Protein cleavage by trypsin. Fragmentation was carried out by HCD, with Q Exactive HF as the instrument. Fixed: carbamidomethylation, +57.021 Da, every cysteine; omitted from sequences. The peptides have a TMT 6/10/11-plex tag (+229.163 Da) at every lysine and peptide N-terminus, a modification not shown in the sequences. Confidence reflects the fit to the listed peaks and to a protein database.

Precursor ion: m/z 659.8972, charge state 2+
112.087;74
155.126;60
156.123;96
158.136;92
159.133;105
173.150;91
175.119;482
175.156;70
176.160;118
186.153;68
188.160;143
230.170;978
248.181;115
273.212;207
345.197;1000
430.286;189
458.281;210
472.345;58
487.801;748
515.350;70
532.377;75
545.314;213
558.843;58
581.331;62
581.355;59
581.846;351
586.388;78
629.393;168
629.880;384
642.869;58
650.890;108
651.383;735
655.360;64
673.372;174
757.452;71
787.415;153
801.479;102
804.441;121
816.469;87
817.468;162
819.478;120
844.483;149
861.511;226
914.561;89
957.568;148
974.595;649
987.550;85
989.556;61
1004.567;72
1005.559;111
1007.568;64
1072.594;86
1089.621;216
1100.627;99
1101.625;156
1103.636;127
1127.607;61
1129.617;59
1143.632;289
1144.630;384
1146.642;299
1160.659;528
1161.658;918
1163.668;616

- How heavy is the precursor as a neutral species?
  1317.780 Da, calculated as (m/z − 1.00728) × 2.

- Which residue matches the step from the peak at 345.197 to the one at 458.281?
  Taking the difference yields 113.084, in agreement with leucine or isoleucine (L/I), residue mass 113.084.

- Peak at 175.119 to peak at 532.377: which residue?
  The spacing of 357.258 matches lysine (K) with a TMT 6/10/11-plex tag, whose residue mass is 357.258.

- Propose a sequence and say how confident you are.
  DISQNKR
Confidence in the match: 0.99

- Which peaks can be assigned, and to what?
  112.09  imm(R-NH3)
175.12  y1
230.17  intact tag
345.20  b1
430.29  a2
458.28  b2
487.80  y6²⁺
515.35  y2-NH3
532.38  y2
545.31  b3
629.39  y3-NH3
650.89  precursor-H2O²⁺
651.38  precursor-NH3²⁺
655.36  b4-H2O
673.37  b4
757.45  y4-NH3
787.42  b5
844.48  y5-NH3
861.51  y5
957.57  y6-NH3
974.60  y6

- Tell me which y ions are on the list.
  y1, y2, y5 and y6.

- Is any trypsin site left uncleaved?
  No cut occurred after K6, so the count is 1.

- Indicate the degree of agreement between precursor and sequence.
  The calculated value is m/z 659.8958, and the resulting error is +2.1 ppm.

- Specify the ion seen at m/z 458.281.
  At m/z 458.281 the ion is b2, which denotes the first 2 residues (DI), charge 1+.